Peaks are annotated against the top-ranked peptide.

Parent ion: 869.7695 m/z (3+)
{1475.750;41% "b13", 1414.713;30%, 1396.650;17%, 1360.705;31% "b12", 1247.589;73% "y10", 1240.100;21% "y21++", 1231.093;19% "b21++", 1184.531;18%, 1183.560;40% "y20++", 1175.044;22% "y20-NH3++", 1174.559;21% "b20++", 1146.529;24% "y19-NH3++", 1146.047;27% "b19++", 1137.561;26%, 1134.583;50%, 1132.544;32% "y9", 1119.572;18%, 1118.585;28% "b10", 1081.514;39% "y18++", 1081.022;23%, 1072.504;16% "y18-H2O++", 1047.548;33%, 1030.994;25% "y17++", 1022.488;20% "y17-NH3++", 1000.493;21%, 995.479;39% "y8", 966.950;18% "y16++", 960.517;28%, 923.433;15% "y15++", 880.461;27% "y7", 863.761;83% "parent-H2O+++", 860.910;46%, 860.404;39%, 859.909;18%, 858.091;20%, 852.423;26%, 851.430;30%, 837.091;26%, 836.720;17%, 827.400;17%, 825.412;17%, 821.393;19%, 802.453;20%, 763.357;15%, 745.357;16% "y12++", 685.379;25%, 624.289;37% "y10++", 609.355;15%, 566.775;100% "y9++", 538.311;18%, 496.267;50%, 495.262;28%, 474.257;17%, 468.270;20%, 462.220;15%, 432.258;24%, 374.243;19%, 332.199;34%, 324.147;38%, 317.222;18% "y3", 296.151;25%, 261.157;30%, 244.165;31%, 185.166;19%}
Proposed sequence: KLGFTQSQIDEIDHDYERDGLK
Confidence: high, 99%
Runners-up: none close
Modifications: none; Molecular formula: C113H175N31O40; Calculated monoisotopic mass: 2606.2613 Da; Error: +9.7 ppm; Intensity explained: 46%; Cleavages seen: 14 of 21; Source protein: Receptor-interacting serine/threonine-protein kinase 1 (RIPK1, Q13546); Measured neutral mass: 2606.287 Da; Residues the ladder does not order: G3-F4, Q8-D10, E11-I12, Y16-D19

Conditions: This sample is of Homo sapiens origin. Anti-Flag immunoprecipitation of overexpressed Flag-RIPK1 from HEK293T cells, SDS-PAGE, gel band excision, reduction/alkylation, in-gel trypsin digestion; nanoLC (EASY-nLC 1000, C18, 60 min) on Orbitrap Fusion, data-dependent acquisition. Sample conditions: strain: HEK293T; material: cells; genotype: overexpression of Flag-tagged human RIPK1; treatment: anti-Flag pull-down of Flag-RIPK1; extract: anti-Flag immunoprecipitate, in-gel tryptic digest. The digestion used trypsin. Recorded with HCD fragmentation (instrument: Orbitrap Fusion).